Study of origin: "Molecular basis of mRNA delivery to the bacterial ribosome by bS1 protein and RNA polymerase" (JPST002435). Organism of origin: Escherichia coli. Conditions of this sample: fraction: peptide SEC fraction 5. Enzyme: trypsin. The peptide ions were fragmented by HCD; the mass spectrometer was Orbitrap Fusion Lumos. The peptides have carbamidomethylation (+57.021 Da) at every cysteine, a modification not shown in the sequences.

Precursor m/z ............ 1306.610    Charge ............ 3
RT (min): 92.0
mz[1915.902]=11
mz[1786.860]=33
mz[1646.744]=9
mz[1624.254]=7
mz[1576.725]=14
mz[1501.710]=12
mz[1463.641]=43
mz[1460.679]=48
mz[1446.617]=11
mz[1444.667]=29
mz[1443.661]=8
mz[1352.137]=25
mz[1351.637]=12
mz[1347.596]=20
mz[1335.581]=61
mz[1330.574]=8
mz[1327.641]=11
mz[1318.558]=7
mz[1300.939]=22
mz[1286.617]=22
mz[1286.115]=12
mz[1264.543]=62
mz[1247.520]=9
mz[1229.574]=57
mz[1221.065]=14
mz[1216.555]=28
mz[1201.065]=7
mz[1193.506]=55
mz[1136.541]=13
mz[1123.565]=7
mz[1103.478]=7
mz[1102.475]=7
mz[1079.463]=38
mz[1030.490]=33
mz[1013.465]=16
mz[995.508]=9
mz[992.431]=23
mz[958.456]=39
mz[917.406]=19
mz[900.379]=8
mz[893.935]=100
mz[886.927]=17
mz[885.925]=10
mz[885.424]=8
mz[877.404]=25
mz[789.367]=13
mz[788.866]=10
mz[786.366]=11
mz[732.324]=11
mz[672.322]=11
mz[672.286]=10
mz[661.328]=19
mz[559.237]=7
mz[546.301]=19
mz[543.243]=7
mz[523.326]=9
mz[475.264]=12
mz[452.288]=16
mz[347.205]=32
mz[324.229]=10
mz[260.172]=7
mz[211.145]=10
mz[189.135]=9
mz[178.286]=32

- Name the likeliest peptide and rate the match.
  LSNDELNMLGEMIGEQDIEPLLQAANSDSEDAQSAR[Methyl]
Certainty: probable

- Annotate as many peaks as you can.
  * 189.135 = y1
* 260.172 = y2
* 347.205 = y3
* 475.264 = y4
* 546.301 = y5
* 661.328 = y6
* 877.404 = y8
* 992.431 = y9
* 1079.463 = y10
* 1193.506 = y11
* 1264.543 = y12
* 1335.581 = y13
* 1463.641 = y14
* 732.324 = y14++
* 1576.725 = y15
* 788.866 = y15++
* 1786.860 = y17
* 893.935 = y17++
* 1915.902 = y18
* 958.456 = y18++
* 1136.541 = y21++
* 1201.065 = y22++
* 1229.574 = y23++
* 1286.115 = y24++
* 1351.637 = y25++
* 1444.667 = y27++
* 559.237 = b5
* 672.322 = b6
* 786.366 = b7
* 917.406 = b8
* 1030.490 = b9
* 1216.555 = b11
* 1347.596 = b12
* 1460.679 = b13
* 1646.744 = b15
* 1247.520 = y12-NH3
* 1318.558 = y13-NH3
* 1446.617 = y14-NH3
* 885.424 = y17-NH3++
* 1221.065 = y23-NH3++
* 900.379 = b8-NH3
* 1013.465 = b9-NH3
* 1330.574 = b12-NH3
* 1443.661 = b13-NH3
* 1300.939 = prec-NH3+++
* 211.145 = PL internal
* 324.229 = PLL internal
* 452.288 = PLLQ internal
* 523.326 = PLLQA internal
* 789.367 = y15++ M+1
* 885.925 = y17-NH3++ M+1
* 1286.617 = y24++ M+1
* 1352.137 = y25++ M+1

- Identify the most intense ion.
  m/z 893.935 is labelled y17++, which refers to the last 17 residues (PLLQAANSDSEDAQSAR), charge 2+.

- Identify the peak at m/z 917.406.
  m/z 917.406, ion b8, the first 8 residues (LSNDELNM), charge 1+.